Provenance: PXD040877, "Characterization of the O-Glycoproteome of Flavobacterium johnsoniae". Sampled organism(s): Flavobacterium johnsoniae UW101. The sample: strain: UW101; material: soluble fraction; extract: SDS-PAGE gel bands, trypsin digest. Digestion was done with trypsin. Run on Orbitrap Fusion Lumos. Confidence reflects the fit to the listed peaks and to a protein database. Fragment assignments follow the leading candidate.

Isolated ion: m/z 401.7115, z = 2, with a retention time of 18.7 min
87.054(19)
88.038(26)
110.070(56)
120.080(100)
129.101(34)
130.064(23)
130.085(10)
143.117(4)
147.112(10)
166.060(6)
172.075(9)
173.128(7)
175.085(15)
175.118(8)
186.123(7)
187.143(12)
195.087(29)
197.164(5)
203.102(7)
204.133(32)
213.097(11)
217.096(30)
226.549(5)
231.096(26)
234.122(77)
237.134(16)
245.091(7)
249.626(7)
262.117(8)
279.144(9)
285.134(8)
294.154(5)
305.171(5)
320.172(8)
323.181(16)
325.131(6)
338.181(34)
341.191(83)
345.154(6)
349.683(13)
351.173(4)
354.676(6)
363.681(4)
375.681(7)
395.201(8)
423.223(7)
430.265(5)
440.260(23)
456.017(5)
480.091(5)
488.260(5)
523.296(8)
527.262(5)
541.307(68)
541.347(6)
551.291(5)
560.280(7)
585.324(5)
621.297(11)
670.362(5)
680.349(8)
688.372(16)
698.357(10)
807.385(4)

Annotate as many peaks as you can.
87.054 a1
110.070 immonium H
120.080 immonium F
129.101 y1-H2O
130.085 y1-NH3
147.112 y1
186.123 y2-H2O
195.087 int(HG)
204.133 y2
234.122 a2
237.134 int(VH)
245.091 b2-NH3
262.117 b2
294.154 int(VHG)
320.172 int(TVH-H2O)
323.181 y3-H2O
338.181 int(TVH)
341.191 y3
345.154 b3-H2O
395.201 int(TVHG)
440.260 y4
523.296 y5-H2O
541.307 y5
670.362 y6-H2O
688.372 y6

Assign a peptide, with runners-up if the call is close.
NFTVHGK
Confidence in the match: secure, 99%

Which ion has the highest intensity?
The signal at m/z 120.080 is annotated immonium F: the immonium ion of phenylalanine.

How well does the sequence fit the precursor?
Against the calculated m/z of 401.7139, the error is -6.1 ppm.

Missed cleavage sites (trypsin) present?
The peptide contains none.